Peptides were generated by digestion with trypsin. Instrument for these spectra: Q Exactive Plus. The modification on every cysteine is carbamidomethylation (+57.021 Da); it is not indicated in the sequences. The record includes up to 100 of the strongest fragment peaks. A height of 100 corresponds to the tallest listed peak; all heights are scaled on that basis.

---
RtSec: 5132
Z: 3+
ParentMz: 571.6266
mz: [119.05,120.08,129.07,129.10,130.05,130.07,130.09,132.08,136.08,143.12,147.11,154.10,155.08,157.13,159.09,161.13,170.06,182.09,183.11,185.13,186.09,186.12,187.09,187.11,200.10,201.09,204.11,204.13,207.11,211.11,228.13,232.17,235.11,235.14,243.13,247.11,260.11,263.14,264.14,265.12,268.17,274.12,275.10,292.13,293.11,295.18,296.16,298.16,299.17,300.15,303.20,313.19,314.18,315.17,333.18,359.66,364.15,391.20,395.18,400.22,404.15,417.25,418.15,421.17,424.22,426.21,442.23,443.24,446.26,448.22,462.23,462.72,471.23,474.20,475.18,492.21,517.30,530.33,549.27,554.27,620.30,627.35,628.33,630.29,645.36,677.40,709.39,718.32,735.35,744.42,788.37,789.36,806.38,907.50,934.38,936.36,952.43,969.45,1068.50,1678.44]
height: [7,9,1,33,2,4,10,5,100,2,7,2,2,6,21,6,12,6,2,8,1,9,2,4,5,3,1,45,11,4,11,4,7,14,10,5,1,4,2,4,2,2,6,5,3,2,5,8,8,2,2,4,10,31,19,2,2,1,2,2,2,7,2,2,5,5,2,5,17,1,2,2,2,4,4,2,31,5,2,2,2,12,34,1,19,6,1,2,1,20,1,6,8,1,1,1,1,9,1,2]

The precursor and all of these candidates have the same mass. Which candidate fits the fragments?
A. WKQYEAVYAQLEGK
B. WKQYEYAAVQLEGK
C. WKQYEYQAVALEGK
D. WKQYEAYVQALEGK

D

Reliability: 99%
Fragment annotation:
129.10,y1-H2O
130.09,y1-NH3
136.08,Imm-Y
147.11,y1
157.13,int AL-CO
159.09,Imm-W
185.13,int AL
186.12,y2-H2O
187.11,y2-NH3
200.10,int QA
201.09,int EA
204.13,y2
207.11,int AY-CO
228.13,int VQ
235.11,int AY
235.14,int YV-CO
243.13,int LE
263.14,int YV
264.14,int QY-CO
265.12,int YE-CO
275.10,int YE-H2O
292.13,int QY
293.11,int YE
298.16,b2-NH3
299.17,int VQA
300.15,int LEG
313.19,int QAL
314.18,y6-H2O(2+)
315.17,y3-H2O
333.18,y3
359.66,b5-NH3(2+)
364.15,int YEA
391.20,int YVQ
395.18,b6-NH3(2+)
421.17,int QYE
424.22,y11(3+)
426.21,b3-NH3
442.23,int QALE
443.24,b3
446.26,y4
462.23,int AYVQ
492.21,int QYEA
517.30,y5
627.35,y6-H2O
628.33,y6-NH3
645.36,y6
718.32,b5-NH3
735.35,b5
744.42,y7
788.37,b6-H2O
789.36,b6-NH3
806.38,b6
907.50,y8
969.45,b7
1068.50,b8